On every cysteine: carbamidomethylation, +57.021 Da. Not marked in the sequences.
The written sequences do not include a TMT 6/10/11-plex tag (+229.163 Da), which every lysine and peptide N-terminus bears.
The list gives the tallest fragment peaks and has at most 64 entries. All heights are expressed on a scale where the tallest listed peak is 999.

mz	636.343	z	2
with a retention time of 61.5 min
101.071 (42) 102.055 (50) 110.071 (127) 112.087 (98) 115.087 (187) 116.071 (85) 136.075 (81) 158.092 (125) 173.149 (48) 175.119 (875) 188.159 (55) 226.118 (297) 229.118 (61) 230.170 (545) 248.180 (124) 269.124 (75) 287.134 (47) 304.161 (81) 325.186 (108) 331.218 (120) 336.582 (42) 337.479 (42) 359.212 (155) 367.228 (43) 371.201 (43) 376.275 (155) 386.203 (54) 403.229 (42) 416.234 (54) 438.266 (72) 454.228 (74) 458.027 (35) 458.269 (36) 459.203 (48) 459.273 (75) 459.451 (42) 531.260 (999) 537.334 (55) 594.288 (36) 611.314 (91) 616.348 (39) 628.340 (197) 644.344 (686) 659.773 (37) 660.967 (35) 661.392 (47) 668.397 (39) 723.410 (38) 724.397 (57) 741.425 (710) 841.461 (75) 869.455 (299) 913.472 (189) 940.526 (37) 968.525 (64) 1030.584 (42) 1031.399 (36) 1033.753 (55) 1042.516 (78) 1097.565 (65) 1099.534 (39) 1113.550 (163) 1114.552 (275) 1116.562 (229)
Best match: EGDLPQVER (confidence 0.99)
Chemical formula: C51[13C]4H91N14[15N]O19 | Monoisotopic mass: 1270.6720 Da | Species: Mus musculus
Assigned peaks: 101.071 -> imm. Q, 102.055 -> imm. E, 112.087 -> imm. R-NH3, 158.092 -> y1-NH3, 175.119 -> y1, 226.118 -> int PQ, 229.118 -> int DL, 230.170 -> cleaved tag, 287.134 -> y2-NH3, 304.161 -> y2, 325.186 -> int PQV, 331.218 -> a1, 359.212 -> b1, 386.203 -> y3-NH3, 403.229 -> y3, 416.234 -> b2, 454.228 -> int DLPQ, 531.260 -> b3, 611.314 -> y5-NH3, 616.348 -> a4, 628.340 -> y5, 644.344 -> b4, 723.410 -> y6-H2O, 724.397 -> y6-NH3, 741.425 -> y6, 841.461 -> a6, 869.455 -> b6, 913.472 -> y8, 940.526 -> a7, 968.525 -> b7, 1097.565 -> b8

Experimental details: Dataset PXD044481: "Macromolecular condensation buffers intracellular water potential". Source organism: Mus musculus. The proteins had been digested by trypsin. MS/MS on Q Exactive, fragmentation by HCD.